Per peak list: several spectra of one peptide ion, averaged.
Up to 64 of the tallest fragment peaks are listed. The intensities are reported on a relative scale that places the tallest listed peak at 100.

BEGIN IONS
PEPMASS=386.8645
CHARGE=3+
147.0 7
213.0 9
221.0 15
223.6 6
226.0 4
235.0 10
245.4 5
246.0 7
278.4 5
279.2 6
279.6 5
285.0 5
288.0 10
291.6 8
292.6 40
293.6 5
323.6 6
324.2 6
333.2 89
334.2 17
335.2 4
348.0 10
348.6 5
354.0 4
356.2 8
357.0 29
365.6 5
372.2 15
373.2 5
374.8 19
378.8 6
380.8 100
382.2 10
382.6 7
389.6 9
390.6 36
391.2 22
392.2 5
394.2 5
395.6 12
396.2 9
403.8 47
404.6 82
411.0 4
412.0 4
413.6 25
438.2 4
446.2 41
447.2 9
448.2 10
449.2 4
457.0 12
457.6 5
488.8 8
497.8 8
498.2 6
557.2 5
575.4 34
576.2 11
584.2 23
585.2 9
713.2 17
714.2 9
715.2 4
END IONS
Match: HFSPDELSVK
Confidence: 99%
Chemical formula: C52H79N13O17
Calculated monoisotopic mass: 1157.5717 Da
Matched intensity: 51%
Cleavages seen: 7 of 9
Residues the ladder does not order: H1-F2, S8-V9
Annotated peaks:
147.0	y1
235.0	b4++
285.0	b2
288.0	y5++
292.6	b5++
333.2	y3
357.0	b6++
372.2	b3
373.2	b3 M+1
380.8	p-H2O+++
394.2	y7++
413.6	b7++
446.2	y4
447.2	y4 M+1
448.2	b8-H2O++
497.8	b9-H2O++
575.4	y5
584.2	b5
585.2	b5 M+1
713.2	b6
714.2	b6 M+1

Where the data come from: Sample: Danio rerio. Fragmentation by CID. The fragment scans are low resolution (about ±0.5 m/z).